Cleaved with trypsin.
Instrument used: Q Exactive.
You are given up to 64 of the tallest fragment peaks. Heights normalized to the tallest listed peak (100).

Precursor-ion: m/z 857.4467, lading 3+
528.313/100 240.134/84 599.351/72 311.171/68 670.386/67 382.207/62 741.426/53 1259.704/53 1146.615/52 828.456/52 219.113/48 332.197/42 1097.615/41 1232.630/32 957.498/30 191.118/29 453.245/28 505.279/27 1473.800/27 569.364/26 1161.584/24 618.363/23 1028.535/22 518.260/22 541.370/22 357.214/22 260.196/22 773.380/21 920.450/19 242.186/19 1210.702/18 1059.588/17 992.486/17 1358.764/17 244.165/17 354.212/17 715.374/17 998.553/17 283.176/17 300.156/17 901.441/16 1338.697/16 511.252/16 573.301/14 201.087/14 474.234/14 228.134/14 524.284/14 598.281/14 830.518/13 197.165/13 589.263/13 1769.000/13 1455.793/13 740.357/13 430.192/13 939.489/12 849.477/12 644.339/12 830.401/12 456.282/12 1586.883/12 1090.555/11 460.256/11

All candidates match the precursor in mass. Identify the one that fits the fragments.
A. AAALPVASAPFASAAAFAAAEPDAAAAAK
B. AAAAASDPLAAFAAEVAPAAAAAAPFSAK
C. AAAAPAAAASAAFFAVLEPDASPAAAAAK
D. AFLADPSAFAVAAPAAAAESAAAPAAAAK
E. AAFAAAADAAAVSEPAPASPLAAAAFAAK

AFLADPSAFAVAAPAAAAESAAAPAAAAK, candidate D. Match counts for b and y ions: 1 for A, 0 for B, 4 for C, 16 for D and 0 for E.

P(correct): 0.99
Fragment ions: 528.313 = y_6, 240.134 = AAP internal, 599.351 = y_7, 311.171 = AAPA internal, 670.386 = y_8, 382.207 = PAAAA internal, 741.426 = y_9, 828.456 = y_10, 219.113 = b_2, 332.197 = b_3, 1232.630 = b_13, 957.498 = y_11, 191.118 = a_2, 1161.584 = b_12, 1028.535 = y_12, 518.260 = b_5, 773.380 = b_8, 920.450 = b_9, 300.156 = LAD internal, 1338.697 = y_16, 511.252 = PAAAAE internal, 573.301 = PSAFAV internal, 474.234 = PSAFA internal, 939.489 = y_11-H2O, 1090.555 = b_11
Probably mixed in: KLDVLSNDLVINMLK, charge 2, m/z 857.99; its peaks: 242.186 = b_2, 260.196 = y_2, 357.214 = b_3, 456.282 = b_4, 505.279 = y_4, 569.364 = b_5, 618.363 = y_5, 830.518 = y_7, 998.553 = b_9, 1059.588 = y_9, 1097.615 = b_10, 1146.615 = y_10, 1210.702 = b_11, 1259.704 = y_11, 1358.764 = y_12, 1455.793 = b_13, 1473.800 = y_13, 1586.883 = y_14